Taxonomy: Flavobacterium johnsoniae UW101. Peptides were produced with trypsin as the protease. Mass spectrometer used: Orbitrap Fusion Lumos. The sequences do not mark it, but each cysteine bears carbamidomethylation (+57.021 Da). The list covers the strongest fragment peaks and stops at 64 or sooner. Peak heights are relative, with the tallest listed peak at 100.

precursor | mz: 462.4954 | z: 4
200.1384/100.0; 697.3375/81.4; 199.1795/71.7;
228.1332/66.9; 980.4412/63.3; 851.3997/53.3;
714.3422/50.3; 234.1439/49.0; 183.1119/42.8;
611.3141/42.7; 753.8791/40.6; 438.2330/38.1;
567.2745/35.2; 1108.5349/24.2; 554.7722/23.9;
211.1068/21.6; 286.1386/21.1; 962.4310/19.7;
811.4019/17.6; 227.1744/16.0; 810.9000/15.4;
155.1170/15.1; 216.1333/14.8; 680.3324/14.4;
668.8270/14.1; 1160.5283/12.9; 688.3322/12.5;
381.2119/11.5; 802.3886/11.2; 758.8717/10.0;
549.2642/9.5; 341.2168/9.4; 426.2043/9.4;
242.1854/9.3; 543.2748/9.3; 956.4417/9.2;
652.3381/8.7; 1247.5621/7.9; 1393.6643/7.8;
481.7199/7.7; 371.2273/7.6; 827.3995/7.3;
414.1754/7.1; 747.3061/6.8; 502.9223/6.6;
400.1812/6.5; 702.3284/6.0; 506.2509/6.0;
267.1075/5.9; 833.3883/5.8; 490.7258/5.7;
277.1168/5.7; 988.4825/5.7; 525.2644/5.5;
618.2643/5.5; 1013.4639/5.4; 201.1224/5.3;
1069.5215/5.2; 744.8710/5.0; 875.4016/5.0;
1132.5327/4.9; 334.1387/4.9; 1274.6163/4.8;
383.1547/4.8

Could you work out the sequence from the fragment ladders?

The 4+ precursor at m/z 462.4954 corresponds to a neutral mass of 1845.952 Da.

y series, read from the C-terminus, beginning at water plus a proton (19.018):
y2 234.1439: +215.1261 = perhaps K + S (order unknown)
y3 381.2119: +147.0680 = F
y4 438.2330: +57.0211 = G
y5 567.2745: +129.0415 = E
y6 714.3422: +147.0677 = F
y7 851.3997: +137.0575 = H
y8 980.4412: +129.0415 = E
y9 1108.5349: +128.0937 = K
y 1393.6643: +285.1294 = perhaps E + R, or V + W (order unknown)
Subtracting the last y ion from MH+: 453.30 = an open gap

The b-ion series, read from the N-terminus, with a start of 1.007 (one proton):
b2 227.1744: +226.1671 = maybe L/I + L/I
b3 341.2168: +114.0424 = N

Across the two ladders, b 341.2168 to the complement of y 1393.6643: 113.09 = L/I

That gives <gap 226.1671>NL<gap 285.1294>KEHFEGF<gap 215.1261>; these steps do not settle the rest. Mass does not tell L from I, so L stands for either.

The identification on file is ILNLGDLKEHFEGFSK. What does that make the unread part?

226.1671 Da is IL, whose residues add up to 226.168.
285.1294 Da is GDL, whose residues add up to 285.132.
215.1261 Da is SK, whose residues add up to 215.127.
Its calculated mass is 1845.962 Da, and the precursor gives 1845.952.

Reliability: 0.99
Fragment ions:
199.1795 a2
200.1384 LN-CO internal
211.1068 y4-NH3^2
216.1333 y2-H2O
227.1744 b2
228.1332 LN internal
234.1439 y2
242.1854 LK internal
267.1075 EH internal
277.1168 FE internal
286.1386 LGD internal
334.1387 FEG internal
341.2168 b3
371.2273 LKE internal
381.2119 y3
400.1812 NLGD internal
414.1754 EHF internal
426.2043 y7^2
438.2330 y4
481.7199 y8-H2O^2
490.7258 y8^2
502.9223 y13^3
549.2642 y5-H2O
554.7722 y9^2
567.2745 y5
611.3141 y10^2
668.8270 y11^2
688.3322 y12-H2O^2
697.3375 y12^2
714.3422 y6
744.8710 y13-H2O^2
753.8791 y13^2
802.3886 y14-NH3^2
810.9000 y14^2
811.4019 y14^2+i
833.3883 y7-H2O
851.3997 y7
962.4310 y8-H2O
980.4412 y8
1108.5349 y9
1393.6643 y12